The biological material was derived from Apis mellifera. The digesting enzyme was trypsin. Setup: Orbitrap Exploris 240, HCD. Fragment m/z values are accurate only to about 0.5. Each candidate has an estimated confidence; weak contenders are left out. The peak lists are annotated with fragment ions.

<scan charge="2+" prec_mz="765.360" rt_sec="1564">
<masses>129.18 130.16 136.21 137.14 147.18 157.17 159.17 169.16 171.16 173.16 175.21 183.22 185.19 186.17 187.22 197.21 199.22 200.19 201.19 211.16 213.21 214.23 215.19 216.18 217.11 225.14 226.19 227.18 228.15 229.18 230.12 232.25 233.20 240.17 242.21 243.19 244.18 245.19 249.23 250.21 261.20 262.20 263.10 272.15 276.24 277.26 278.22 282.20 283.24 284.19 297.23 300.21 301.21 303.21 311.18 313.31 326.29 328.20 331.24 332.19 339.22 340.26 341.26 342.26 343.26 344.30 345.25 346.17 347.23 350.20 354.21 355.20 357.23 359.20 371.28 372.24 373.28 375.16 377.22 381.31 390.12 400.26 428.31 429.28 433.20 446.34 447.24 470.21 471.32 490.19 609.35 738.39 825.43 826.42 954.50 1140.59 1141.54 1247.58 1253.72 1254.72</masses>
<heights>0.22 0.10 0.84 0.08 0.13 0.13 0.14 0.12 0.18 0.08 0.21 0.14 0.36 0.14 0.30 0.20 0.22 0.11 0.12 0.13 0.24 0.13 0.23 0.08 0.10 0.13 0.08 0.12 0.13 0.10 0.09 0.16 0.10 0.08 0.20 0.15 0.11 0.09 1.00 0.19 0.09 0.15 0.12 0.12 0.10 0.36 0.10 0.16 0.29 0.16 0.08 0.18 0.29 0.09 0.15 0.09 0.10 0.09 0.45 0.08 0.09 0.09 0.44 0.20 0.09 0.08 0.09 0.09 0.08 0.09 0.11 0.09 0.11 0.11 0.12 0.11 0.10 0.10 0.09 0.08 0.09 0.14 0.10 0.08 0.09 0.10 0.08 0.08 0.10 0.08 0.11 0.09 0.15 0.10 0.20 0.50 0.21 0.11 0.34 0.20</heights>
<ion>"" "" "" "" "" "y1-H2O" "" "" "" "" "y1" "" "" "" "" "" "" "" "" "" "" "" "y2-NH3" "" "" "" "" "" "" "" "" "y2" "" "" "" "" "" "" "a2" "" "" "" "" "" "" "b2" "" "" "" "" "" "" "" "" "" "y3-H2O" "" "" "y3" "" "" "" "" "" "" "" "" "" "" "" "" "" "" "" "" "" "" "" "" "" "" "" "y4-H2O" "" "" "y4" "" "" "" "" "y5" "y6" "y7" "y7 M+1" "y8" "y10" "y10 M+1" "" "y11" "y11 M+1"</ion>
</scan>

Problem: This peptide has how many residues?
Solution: Its length is 13 residues.

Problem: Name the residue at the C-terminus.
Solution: R, that is, arginine.

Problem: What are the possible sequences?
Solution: YILGEESEYDVGR
Conf.: 99%

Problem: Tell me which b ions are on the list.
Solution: b2.

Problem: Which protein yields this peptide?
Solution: UDP-glucose:glycoprotein glucosyltransferase isoform X1 (LOC412198, A0A7M7ISX2), residues 629 to 641.